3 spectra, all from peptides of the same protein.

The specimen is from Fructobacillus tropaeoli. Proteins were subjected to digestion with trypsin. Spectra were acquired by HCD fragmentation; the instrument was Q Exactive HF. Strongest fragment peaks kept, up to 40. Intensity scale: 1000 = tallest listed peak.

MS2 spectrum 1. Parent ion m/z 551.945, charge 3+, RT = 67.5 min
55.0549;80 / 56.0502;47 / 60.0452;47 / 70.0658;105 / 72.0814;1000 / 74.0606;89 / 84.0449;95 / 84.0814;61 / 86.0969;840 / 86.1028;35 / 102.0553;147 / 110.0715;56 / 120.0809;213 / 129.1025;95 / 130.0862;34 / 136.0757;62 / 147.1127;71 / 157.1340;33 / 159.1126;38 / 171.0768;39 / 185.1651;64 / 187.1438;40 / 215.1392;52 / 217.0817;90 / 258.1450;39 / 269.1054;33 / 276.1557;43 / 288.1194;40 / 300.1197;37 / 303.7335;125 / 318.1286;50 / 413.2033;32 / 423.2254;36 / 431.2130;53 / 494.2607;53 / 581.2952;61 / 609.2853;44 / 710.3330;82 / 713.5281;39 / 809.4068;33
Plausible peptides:
1. TDTLVESVVTDAFEK (prob. 99%)
Interpreted peaks: S immonium = 60.0452; V immonium = 72.0814; y1^2 = 74.0606; E-H2O immonium = 84.0449; K-NH3 immonium = 84.0814; L/I immonium = 86.0969; E immonium = 102.0553; F immonium = 120.0809; y1-H2O = 129.1025; y1-NH3 = 130.0862; y1 = 147.1127; int(TL-CO) = 187.1438; int(TL) = 215.1392; b2 = 217.0817; y2-H2O = 258.1450; y2 = 276.1557; int(TDA) = 288.1194; b3-H2O = 300.1197; b3 = 318.1286; b4-H2O = 413.2033; y3 = 423.2254; b4 = 431.2130; y4 = 494.2607; y5 = 609.2853; y6 = 710.3330; y7 = 809.4068

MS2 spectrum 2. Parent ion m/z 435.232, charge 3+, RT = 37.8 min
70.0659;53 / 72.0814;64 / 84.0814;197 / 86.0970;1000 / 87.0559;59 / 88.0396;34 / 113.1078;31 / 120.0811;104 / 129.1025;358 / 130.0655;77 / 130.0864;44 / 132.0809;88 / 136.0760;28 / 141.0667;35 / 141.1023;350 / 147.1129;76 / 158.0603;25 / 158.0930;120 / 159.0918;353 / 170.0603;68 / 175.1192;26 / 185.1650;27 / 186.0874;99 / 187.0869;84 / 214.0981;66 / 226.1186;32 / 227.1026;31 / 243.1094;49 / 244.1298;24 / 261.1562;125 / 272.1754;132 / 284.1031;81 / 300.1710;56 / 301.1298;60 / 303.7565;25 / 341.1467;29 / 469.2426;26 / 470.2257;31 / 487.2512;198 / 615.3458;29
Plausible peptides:
1. LWNAGFKPENK (prob. 98%)
Interpreted peaks: P immonium = 70.0659; K-NH3 immonium = 84.0814; L/I immonium = 86.0970; N immonium = 87.0559; F immonium = 120.0811; y1-H2O = 129.1025; y1-NH3 = 130.0864; y1 = 147.1129; int(NA-CO) = 158.0930; W immonium = 159.0918; int(NA) = 186.0874; y3-NH3^2 = 187.0869; int(PE) = 227.1026; int(NAG) = 243.1094; y4^2 = 244.1298; y2 = 261.1562; a2 = 272.1754; b2 = 300.1710; int(WN) = 301.1298; int(PEN) = 341.1467; y4-H2O = 469.2426; y4-NH3 = 470.2257; y4 = 487.2512; y5 = 615.3458

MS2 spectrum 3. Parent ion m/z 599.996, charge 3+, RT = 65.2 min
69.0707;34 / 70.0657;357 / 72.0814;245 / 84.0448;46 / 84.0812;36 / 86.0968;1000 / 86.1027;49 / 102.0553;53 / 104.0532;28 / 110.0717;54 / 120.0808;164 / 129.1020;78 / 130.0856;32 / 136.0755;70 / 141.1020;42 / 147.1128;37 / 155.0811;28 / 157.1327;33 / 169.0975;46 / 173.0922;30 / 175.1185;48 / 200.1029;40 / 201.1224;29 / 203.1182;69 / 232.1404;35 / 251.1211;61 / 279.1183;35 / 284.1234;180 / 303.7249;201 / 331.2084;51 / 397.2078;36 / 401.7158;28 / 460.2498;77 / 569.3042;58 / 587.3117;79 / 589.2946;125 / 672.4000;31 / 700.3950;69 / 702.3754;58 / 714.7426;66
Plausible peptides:
1. RTDLTIPADLIEEVGR (prob. 99%)
Interpreted peaks: P immonium = 70.0657; V immonium = 72.0814; E-H2O immonium = 84.0448; L/I immonium = 86.0968; E immonium = 102.0553; int(PA-CO) = 141.1020; int(PA) = 169.0975; y1 = 175.1185; y2 = 232.1404; int(PAD) = 284.1234; y3 = 331.2084; int(IPAD) = 397.2078; y4 = 460.2498; b5-H2O = 569.3042; b5 = 587.3117; y5 = 589.2946; a6 = 672.4000; b6 = 700.3950; y6 = 702.3754

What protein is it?
Phenylalanine--tRNA ligase beta subunit (pheT, A0A3F3H4E8).

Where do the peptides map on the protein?
LWNAGFKPENK (255-265), RTDLTIPADLIEEVGR (470-485), TDTLVESVVTDAFEK (790-804).

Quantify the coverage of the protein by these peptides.
42 of 818 residues, which is 5%.